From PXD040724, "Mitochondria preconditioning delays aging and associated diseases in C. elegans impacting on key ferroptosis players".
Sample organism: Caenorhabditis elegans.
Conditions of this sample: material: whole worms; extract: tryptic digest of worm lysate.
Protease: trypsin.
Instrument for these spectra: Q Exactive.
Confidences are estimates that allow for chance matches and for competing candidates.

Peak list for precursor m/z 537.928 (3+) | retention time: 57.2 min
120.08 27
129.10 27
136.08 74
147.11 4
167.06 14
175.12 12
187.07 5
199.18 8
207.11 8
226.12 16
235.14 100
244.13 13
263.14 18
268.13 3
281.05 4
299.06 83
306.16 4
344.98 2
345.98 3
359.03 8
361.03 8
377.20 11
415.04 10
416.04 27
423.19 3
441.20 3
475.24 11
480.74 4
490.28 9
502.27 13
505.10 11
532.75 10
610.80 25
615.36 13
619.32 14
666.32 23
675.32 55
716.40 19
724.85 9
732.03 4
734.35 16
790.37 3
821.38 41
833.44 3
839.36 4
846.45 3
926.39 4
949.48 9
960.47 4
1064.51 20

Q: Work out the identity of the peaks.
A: {"y1 +R": 175.12, "y2 +M": 306.16, "y3 +A": 377.20, "y4 +L": 490.28, "y5 +E": 619.32, "y6 +D": 734.35, "y7 +S": 821.38, "y8 +K": 949.48, "y8++": 475.24, "y9 +D": 1064.51, "y9++": 532.75, "y11++ +GV": 610.80, "y12++ +E": 675.32, "y13++ +V": 724.85, "b2 +YV": 263.14, "y12-H2O++": 666.32, "a2": 235.14, "internal EG": 187.07, "internal DK": 244.13, "imm(Y)": 136.08}

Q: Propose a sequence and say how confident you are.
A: YVEGVDKSDELAMR
How sure: firm, 99%

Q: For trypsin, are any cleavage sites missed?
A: Uncut after K7; total 1.

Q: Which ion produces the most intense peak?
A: Peak m/z 235.14 -> a2: the first 2 residues (YV), charge 1+, minus CO.

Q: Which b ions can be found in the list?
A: b2.

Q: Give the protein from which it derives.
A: Esterase cest-33 (cest-33, Q07085), residues 376 to 389.